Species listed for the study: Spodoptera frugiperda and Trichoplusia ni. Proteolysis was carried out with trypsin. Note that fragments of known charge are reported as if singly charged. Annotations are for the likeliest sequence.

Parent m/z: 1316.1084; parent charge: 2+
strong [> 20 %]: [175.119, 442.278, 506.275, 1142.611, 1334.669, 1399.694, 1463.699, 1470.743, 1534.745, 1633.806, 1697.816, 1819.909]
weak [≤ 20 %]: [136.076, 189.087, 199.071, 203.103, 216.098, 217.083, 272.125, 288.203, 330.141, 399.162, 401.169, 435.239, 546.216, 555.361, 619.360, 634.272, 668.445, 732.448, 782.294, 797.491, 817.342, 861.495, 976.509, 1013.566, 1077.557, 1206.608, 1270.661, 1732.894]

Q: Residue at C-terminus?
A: Arginine (R).

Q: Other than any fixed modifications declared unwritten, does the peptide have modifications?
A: Yes. The peptide carries the following: oxidation on M21.

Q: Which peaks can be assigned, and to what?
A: y14-CH4SO (1633.806), y13-CH4SO (1470.743), y14 (1697.816), y4 (506.275), y4-CH4SO (442.278), y12 (1463.699), y1 (175.119), y11 (1334.669), y16-CH4SO (1819.909), y13 (1534.745), y10-CH4SO (1142.611), y11-CH4SO (1270.661), y7-CH4SO (797.491), int. SQ (216.098), y5 (619.360), y10 (1206.608), y2 (288.203), int. SE (217.083), y9-CH4SO (1013.566), y9 (1077.557), y7 (861.495), y5-CH4SO (555.361), b4-H2O (401.169), b3-H2O (272.125), y3 (435.239), int. SQN (330.141), b8-H2O (817.342), y6-CH4SO (668.445), b2 (203.103), Imm-Y (136.076), int. SE-H2O (199.071), y6 (732.448), y8 (976.509), b6 (634.272), int. TS (189.087)

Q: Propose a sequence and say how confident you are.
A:
1. TTSESQNSVYAEQETDELIAM(ox)LR, 0.99